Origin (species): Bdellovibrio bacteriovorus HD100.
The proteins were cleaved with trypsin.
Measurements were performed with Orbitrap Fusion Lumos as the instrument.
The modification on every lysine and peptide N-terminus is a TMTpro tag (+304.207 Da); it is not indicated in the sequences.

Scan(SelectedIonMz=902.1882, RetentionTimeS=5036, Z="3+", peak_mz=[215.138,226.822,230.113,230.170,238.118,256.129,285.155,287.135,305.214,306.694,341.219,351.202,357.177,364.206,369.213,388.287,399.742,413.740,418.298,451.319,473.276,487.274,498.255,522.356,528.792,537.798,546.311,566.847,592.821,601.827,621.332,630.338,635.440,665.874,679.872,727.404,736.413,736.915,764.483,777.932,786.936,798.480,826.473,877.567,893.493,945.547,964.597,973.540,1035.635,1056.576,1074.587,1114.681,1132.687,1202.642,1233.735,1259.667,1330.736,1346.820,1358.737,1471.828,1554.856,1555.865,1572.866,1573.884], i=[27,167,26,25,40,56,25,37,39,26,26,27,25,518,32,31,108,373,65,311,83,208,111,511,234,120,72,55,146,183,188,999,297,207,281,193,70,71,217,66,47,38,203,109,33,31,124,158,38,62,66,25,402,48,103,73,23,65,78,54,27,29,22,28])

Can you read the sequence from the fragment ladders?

A neutral mass of 2703.543 Da follows from the precursor at m/z 902.1882 with charge 3+.

y series | from C-terminus | start H2O + H+ (19.018):
y1 451.319: +432.301 = K(+304.21)
y2 522.356: +71.037 = A
y3 635.440: +113.084 = L/I
y4 764.483: +129.043 = E
y5 877.567: +113.084 = L/I
y6 964.597: +87.030 = S
y7 1035.635: +71.038 = A
y8 1132.687: +97.052 = P
y9 1233.735: +101.048 = T
y10 1346.820: +113.085 = L/I
From the last y ion to the intact peptide (MH+): 1357.73 = a gap, not read here

Starting from a proton (1.007), the b series reads from the N-terminus:
b1 418.298: +417.291 = L/I with the terminal +304.21
b(n) 727.404: +309.106 = a gap, not read here
b(n) 826.473: +99.069 = V
b(n) 973.540: +147.067 = F
b(n) 1074.587: +101.047 = T
b(n) 1202.642: +128.055 = Q
b(n) 1259.667: +57.025 = G
b(n) 1358.737: +99.070 = V
b(n) 1471.828: +113.091 = L/I
b(n) 1572.866: +101.038 = T

So far the sequence reads L{309.106}VFTQGVLTPASLELAK, with masses in place of the unread parts. I and L are not distinguished.

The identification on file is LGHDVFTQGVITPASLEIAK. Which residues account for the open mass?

GHD weighs 309.107, for the gap of 309.106.
Total: 2703.546 Da calculated, 2703.543 Da from the precursor.

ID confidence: 99%
Matched peaks: {"630.338": "b9^2", "364.206": "b4^2", "522.356": "y2", "1132.687": "y8", "413.740": "b5^2", "451.319": "y1", "635.440": "y3", "679.872": "b10^2", "528.792": "b7-H2O^2", "764.483": "y4", "487.274": "b6^2", "826.473": "b5", "727.404": "b4", "621.332": "b9-H2O^2", "601.827": "b8^2", "973.540": "b6", "592.821": "b8-H2O^2", "964.597": "y6", "537.798": "b7^2", "498.255": "int. PASLE", "877.567": "y5", "1233.735": "y9", "1358.737": "b10", "1259.667": "b9", "736.915": "b11^2 M+1", "736.413": "b11^2", "1074.587": "b7", "777.932": "b12-H2O^2", "418.298": "b1", "1346.820": "y10", "1056.576": "b7-H2O", "256.129": "int. PAS", "566.847": "y8^2", "1471.828": "b11", "1202.642": "b8", "786.936": "b12^2", "238.118": "int. PAS-H2O", "305.214": "tag ion", "798.480": "a5", "1035.635": "y7", "287.135": "int. TQG", "369.213": "int. PASL", "945.547": "a6", "1555.865": "b12-H2O M+1", "1554.856": "b12-H2O", "215.138": "int. IT", "230.113": "int. TQ", "306.694": "b3^2", "357.177": "int. TPAS", "285.155": "int. QGV", "1114.681": "y8-H2O", "1330.736": "a10", "1572.866": "b12"}